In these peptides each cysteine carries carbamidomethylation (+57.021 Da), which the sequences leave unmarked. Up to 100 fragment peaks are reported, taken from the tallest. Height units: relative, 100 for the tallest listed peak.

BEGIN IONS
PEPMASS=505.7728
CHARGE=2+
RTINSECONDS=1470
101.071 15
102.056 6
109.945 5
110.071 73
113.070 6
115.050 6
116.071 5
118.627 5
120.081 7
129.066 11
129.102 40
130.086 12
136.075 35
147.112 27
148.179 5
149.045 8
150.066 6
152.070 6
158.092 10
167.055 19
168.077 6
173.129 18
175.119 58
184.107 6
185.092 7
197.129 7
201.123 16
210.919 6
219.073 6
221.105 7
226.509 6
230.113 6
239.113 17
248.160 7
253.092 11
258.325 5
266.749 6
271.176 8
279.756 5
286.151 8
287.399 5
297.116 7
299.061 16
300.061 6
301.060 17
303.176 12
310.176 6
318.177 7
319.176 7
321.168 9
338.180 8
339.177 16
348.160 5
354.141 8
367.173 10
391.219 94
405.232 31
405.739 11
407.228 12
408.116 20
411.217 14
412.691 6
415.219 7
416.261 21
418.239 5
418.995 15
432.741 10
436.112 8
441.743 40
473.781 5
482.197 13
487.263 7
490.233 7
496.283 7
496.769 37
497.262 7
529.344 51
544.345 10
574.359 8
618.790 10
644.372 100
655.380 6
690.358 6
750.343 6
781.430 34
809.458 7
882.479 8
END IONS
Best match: GATHDILQR
Est. probability: 0.99
Other contenders: none
Modifications: none; Molecular formula: C42H71N15O14; Theoretical neutral mass: 1009.5305 Da; Explained intensity: 53%; Cleavages seen: 7 of 8; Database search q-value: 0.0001; Precursor neutral mass: 1009.531 Da
Assignments: y1 = 175.119 | y2 = 303.176 | y3 = 416.261 | y4 = 529.344 | y5 = 644.372 | y6 = 781.430 | y6(2+) = 391.219 | y7 = 882.479 | y7(2+) = 441.743 | b2 = 129.066 | b3 = 230.113 | b4 = 367.173 | b5 = 482.197 | y1-NH3 = 158.092 | y2-NH3 = 286.151 | y7-H2O(2+) = 432.741 | b7-H2O = 690.358 | a2 = 101.071 | a4 = 339.177 | parent-H2O(2+) = 496.769 | parent-NH3(2+) = 497.262 | internal TH-H2O = 221.105 | internal TH = 239.113 | internal HD = 253.092 | internal THD = 354.141 | imm H = 110.071

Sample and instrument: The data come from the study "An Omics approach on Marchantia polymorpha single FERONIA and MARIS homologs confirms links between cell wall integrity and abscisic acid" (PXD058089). The analysed material came from Marchantia polymorpha. Conditions of this sample: run type: fraction series; material: thallus with rhizoids; pooled conditions: Tak-1, Tak-2, Mpfer-1, Mpmri-1; extract: strong cation exchange fractionation; fraction: SCX fraction 8. The protease here was trypsin. Tandem mass spectra were obtained on Q Exactive Plus by means of HCD fragmentation.